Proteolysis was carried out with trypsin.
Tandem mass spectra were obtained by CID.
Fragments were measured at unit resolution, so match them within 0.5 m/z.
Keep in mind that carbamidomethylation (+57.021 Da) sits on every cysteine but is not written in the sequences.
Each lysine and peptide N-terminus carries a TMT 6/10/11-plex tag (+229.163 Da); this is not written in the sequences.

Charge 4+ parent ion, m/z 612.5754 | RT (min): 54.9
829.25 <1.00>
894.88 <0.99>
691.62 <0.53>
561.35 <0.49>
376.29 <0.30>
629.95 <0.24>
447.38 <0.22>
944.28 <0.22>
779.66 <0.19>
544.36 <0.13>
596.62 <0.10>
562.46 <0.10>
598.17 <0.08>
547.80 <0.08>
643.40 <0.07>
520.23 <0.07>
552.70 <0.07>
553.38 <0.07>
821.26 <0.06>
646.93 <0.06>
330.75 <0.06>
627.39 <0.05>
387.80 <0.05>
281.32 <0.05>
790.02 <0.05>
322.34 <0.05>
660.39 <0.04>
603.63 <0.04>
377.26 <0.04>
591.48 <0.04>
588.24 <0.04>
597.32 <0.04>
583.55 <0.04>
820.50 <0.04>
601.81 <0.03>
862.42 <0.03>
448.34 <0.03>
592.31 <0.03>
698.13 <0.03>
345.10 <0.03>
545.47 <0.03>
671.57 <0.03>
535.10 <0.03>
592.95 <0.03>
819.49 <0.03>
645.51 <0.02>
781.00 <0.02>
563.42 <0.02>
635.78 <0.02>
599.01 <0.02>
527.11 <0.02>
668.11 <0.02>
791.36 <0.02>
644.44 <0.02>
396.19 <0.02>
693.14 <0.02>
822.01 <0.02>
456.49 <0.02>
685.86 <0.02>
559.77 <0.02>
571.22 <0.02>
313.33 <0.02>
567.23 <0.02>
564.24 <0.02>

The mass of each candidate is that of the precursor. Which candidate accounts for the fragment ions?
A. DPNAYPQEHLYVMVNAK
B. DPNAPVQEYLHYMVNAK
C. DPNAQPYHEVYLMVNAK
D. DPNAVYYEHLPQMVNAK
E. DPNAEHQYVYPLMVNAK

Option A.

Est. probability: 99%
Peaks accounted for:
| m/z | ion |
|---|---|
| 376.29 | y1 |
| 377.26 | y1 iso1 |
| 447.38 | y2 |
| 448.34 | y2 iso1 |
| 544.36 | y3-NH3 |
| 545.47 | y3-NH3 iso1 |
| 561.35 | y3 |
| 562.46 | y3 iso1 |
| 627.39 | b4 |
| 660.39 | y4 |
| 779.66 | b11++ |
| 781.00 | y11++ |
| 829.25 | b12++ or y12++ |
| 894.88 | b13++ |
| 944.28 | b14++ |